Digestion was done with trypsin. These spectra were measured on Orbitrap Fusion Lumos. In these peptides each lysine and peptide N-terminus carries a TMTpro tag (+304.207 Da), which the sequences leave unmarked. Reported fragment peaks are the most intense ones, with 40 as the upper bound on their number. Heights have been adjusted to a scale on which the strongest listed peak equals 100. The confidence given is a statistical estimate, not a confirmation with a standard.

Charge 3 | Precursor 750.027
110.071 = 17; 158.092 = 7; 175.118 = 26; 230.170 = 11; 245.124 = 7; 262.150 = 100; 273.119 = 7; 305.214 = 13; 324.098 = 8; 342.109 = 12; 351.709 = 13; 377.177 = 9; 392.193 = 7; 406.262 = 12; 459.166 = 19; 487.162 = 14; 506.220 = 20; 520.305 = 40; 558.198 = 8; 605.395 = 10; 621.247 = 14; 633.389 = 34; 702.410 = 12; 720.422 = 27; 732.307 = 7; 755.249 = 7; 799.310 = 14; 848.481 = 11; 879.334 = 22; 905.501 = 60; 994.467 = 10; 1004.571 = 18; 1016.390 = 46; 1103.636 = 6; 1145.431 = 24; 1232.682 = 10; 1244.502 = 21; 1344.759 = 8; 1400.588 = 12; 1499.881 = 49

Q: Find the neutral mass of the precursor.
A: It comes to 2247.059 Da, via (m/z − 1.00728) × 3.

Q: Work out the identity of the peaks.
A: y2 = 262.150 | b6 = 905.501 | y8 = 1016.390 | b2 = 520.305 | b3 = 633.389 | b4 = 720.422 | y1 = 175.118 | y9 = 1145.431 | y7 = 879.334 | y10 = 1244.502 | y4 = 506.220 | b7 = 1004.571 | immonium H = 110.071 | y5 = 621.247 | tag ion = 305.214 | b4-H2O = 702.410 | y12 = 1400.588 | b1 = 406.262 | b5 = 848.481 | b9 = 1232.682 | a3 = 605.395 | y3 = 377.177 | internal-SQG = 273.119 | y1-NH3 = 158.092 | y2-NH3 = 245.124 | b8 = 1103.636

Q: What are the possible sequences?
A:
  TNLSQGVVEHEEDEDSR [0.99]

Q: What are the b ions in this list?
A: b1, b2, b3, b4, b5, b6, b7, b8 and b9.

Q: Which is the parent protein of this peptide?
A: Solute carrier family 12 member 7 (Slc12a7, Q9WVL3), residues 93 to 109; the same sequence is also encoded elsewhere (other genes: 1).

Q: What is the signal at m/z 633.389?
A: The ion b3 accounts for m/z 633.389: the first 3 residues (TNL), charge 1+.

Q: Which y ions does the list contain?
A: y1, y2, y3, y4, y5, y7, y8, y9, y10 and y12.